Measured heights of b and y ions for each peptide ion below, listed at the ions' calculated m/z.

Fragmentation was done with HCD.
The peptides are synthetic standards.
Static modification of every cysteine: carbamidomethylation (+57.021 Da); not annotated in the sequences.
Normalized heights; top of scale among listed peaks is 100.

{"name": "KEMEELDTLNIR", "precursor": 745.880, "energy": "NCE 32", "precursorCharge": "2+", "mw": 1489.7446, "masses": [175.119, 258.145, 288.203, 389.185, 402.246, 515.330, 518.228, 616.378, 647.271, 731.405, 760.355, 844.489, 875.382, 973.531, 976.429, 1089.513, 1102.574, 1203.556, 1233.614, 1316.640, 1362.657], "heights": [24, 21, 8, 19, 14, 12, 10, 80, 9, 60, 8, 54, 13, 57, 4, 4, 55, 3, 100, 2, 64], "assignment": ["y_1", "b_2", "y_2", "b_3", "y_3", "y_4", "b_4", "y_5", "b_5", "y_6", "b_6", "y_7", "b_7", "y_8", "b_8", "b_9", "y_9", "b_10", "y_10", "b_11", "y_11"]}

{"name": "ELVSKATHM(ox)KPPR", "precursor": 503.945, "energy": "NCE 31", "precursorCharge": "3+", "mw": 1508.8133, "masses": [175.119, 243.134, 272.172, 322.681, 342.202, 369.224, 391.211, 429.234, 433.740, 441.734, 497.319, 507.258, 541.300, 571.305, 584.816, 628.366, 634.351, 644.355, 729.414, 781.414, 866.473, 882.461, 953.499], "heights": [8, 34, 2, 13, 2, 43, 7, 8, 2, 6, 18, 3, 21, 3, 100, 1, 96, 12, 1, 3, 1, 3, 4], "assignment": ["y_1", "b_2", "y_2", "y_5^2+", "b_3", "y_3", "y_6^2+", "b_4", "b_8^2+", "y_7^2+", "y_4", "b_9^2+", "y_9^2+", "b_10^2+", "y_10^2+", "b_6", "y_11^2+", "y_5", "b_7", "y_6", "b_8", "y_7", "y_8"]}

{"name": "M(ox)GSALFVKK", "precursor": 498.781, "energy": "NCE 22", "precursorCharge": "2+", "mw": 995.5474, "masses": [147.113, 205.064, 275.208, 292.096, 353.237, 363.133, 374.276, 396.753, 425.263, 476.217, 521.345, 623.286, 634.429, 705.466, 722.354, 792.498, 849.519, 850.449], "heights": [87, 100, 87, 44, 3, 24, 38, 20, 8, 34, 71, 26, 51, 84, 49, 66, 56, 20], "assignment": ["y_1", "b_2", "y_2", "b_3", "y_6^2+", "b_4", "y_3", "y_7^2+", "y_8^2+", "b_5", "y_4", "b_6", "y_5", "y_6", "b_7", "y_7", "y_8", "b_8"]}

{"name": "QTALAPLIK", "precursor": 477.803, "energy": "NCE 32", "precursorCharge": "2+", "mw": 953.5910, "masses": [147.113, 230.114, 235.670, 260.197, 271.189, 301.151, 327.731, 363.250, 373.281, 414.235, 470.334, 485.272, 541.371, 654.455, 695.409, 725.492, 826.540], "heights": [33, 11, 4, 35, 1, 3, 2, 1, 6, 1, 100, 1, 79, 36, 1, 43, 10], "assignment": ["y_1", "b_2", "y_4^2+", "y_2", "y_5^2+", "b_3", "y_6^2+", "y_7^2+", "y_3", "b_4", "y_4", "b_5", "y_5", "y_6", "b_7", "y_7", "y_8"]}

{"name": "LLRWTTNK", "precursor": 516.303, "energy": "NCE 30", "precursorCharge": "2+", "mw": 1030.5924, "masses": [147.113, 227.175, 261.156, 362.203, 383.277, 443.251, 459.761, 463.251, 569.356, 649.330, 670.404, 771.451, 805.432, 885.494, 918.516], "heights": [90, 13, 54, 21, 37, 3, 16, 3, 16, 15, 43, 79, 29, 100, 12], "assignment": ["y_1", "b_2", "y_2", "y_3", "b_3", "b_7^2+", "y_7^2+", "y_4", "b_4", "y_5", "b_5", "b_6", "y_6", "b_7", "y_7"]}

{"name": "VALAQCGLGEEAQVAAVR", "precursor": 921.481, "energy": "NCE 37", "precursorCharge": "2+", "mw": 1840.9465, "masses": [171.113, 175.119, 274.187, 284.197, 345.224, 355.234, 416.262, 515.330, 714.426, 843.468, 1029.532, 1142.616, 1199.638, 1359.669, 1487.727], "heights": [77, 77, 17, 46, 24, 19, 42, 16, 43, 28, 100, 19, 58, 60, 17], "assignment": ["b_2", "y_1", "y_2", "b_3", "y_3", "b_4", "y_4", "y_5", "y_7", "y_8", "y_10", "y_11", "y_12", "y_13", "y_14"]}

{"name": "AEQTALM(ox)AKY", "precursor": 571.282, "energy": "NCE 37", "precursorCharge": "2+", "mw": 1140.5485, "masses": [182.081, 201.087, 310.176, 321.170, 329.146, 381.213, 430.193, 501.230, 528.249, 614.314, 641.333, 712.370, 813.417, 941.476], "heights": [64, 100, 78, 4, 18, 52, 5, 3, 64, 21, 45, 28, 32, 7], "assignment": ["y_1", "b_2", "y_2", "y_5^2+", "b_3", "y_3", "b_4", "b_5", "y_4", "b_6", "y_5", "y_6", "y_7", "y_8"]}

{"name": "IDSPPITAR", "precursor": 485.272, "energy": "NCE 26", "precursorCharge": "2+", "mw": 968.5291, "masses": [175.119, 229.118, 246.156, 279.174, 316.150, 327.700, 347.204, 371.216, 413.203, 428.730, 460.288, 510.256, 557.341, 623.340, 654.393, 741.425, 795.425, 856.452], "heights": [2, 41, 2, 10, 12, 100, 6, 37, 2, 1, 6, 1, 78, 1, 35, 52, 1, 29], "assignment": ["y_1", "b_2", "y_2", "y_5^2+", "b_3", "y_6^2+", "y_3", "y_7^2+", "b_4", "y_8^2+", "y_4", "b_5", "y_5", "b_6", "y_6", "y_7", "b_8", "y_8"]}

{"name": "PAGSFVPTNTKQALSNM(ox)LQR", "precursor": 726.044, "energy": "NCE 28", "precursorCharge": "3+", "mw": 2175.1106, "masses": [169.097, 175.119, 226.119, 313.151, 460.219, 559.287, 602.827, 650.338, 677.340, 764.372, 809.422, 858.957, 932.491, 976.007, 1004.518, 1040.036, 1076.552], "heights": [36, 14, 22, 16, 21, 42, 6, 7, 8, 22, 100, 28, 21, 14, 53, 27, 19], "assignment": ["b_2", "y_1", "b_3", "b_4", "b_5", "b_6", "y_10^2+", "b_13^2+", "y_5", "y_6", "y_14^2+", "y_15^2+", "y_16^2+", "y_17^2+", "y_18^2+", "y_19^2+", "y_9"]}

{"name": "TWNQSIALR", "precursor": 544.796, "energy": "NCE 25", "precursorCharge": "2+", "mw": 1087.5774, "masses": [175.119, 288.134, 288.203, 359.240, 401.233, 402.177, 472.324, 494.272, 530.236, 559.356, 617.268, 687.415, 730.352, 801.458, 914.473, 987.537], "heights": [6, 52, 4, 11, 4, 4, 7, 7, 4, 23, 2, 20, 1, 100, 1, 1], "assignment": ["y_1", "b_2", "y_2", "y_3", "y_7^2+", "b_3", "y_4", "y_8^2+", "b_4", "y_5", "b_5", "y_6", "b_6", "y_7", "b_8", "y_8"]}

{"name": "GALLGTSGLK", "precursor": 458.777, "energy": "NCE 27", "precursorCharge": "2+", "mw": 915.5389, "masses": [129.066, 147.113, 242.150, 260.197, 317.218, 338.205, 355.234, 394.747, 404.250, 412.255, 505.298, 562.320, 675.404, 788.488], "heights": [4, 2, 50, 1, 2, 2, 4, 5, 4, 1, 5, 100, 63, 11], "assignment": ["b_2", "y_1", "b_3", "y_2", "y_3", "y_7^2+", "b_4", "y_8^2+", "y_4", "b_5", "y_5", "y_6", "y_7", "y_8"]}

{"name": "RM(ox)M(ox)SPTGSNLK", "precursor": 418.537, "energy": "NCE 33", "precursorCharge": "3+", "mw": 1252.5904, "masses": [147.113, 226.093, 260.197, 269.609, 304.144, 358.701, 374.240, 451.179, 461.272, 518.293, 538.211, 619.341, 716.394], "heights": [100, 47, 43, 12, 83, 8, 23, 36, 25, 93, 68, 80, 45], "assignment": ["y_1", "b_3^2+", "y_2", "b_4^2+", "b_2", "y_7^2+", "y_3", "b_3", "y_4", "y_5", "b_4", "y_6", "y_7"]}

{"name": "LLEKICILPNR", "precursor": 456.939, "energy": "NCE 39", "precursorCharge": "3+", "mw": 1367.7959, "masses": [175.119, 193.611, 227.175, 289.162, 386.215, 484.313, 499.299, 507.300, 612.383, 757.428, 772.413, 870.512, 885.497], "heights": [62, 5, 22, 7, 100, 8, 90, 14, 25, 10, 70, 4, 44], "assignment": ["y_1", "y_3^2+", "b_2", "y_2", "y_3", "b_4", "y_4", "y_8^2+", "y_5", "b_6", "y_6", "b_7", "y_7"]}

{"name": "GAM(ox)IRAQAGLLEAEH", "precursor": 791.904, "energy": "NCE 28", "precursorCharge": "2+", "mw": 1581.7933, "masses": [156.077, 276.101, 285.119, 356.156, 389.185, 436.724, 485.199, 493.266, 545.286, 549.808, 597.815, 598.283, 614.329, 616.324, 649.848, 654.357, 711.367, 714.369, 727.875, 744.382, 763.393, 768.389, 815.419, 839.426, 872.441, 967.484, 985.525, 1038.521, 1098.609, 1194.623, 1227.651, 1298.688, 1427.731], "heights": [100, 3, 21, 24, 1, 1, 14, 9, 3, 7, 1, 10, 10, 1, 5, 1, 2, 3, 3, 5, 1, 6, 5, 4, 4, 1, 12, 2, 11, 1, 14, 13, 38], "assignment": ["y_1", "b_3", "y_2", "y_3", "b_4", "b_9^2+", "y_4", "b_10^2+", "b_5", "b_11^2+", "y_11^2+", "y_5", "b_12^2+", "b_6", "b_13^2+", "y_12^2+", "y_6", "b_14^2+", "y_13^2+", "b_7", "y_14^2+", "y_7", "b_8", "y_8", "b_9", "y_9", "b_10", "y_10", "b_11", "y_11", "b_12", "b_13", "b_14"]}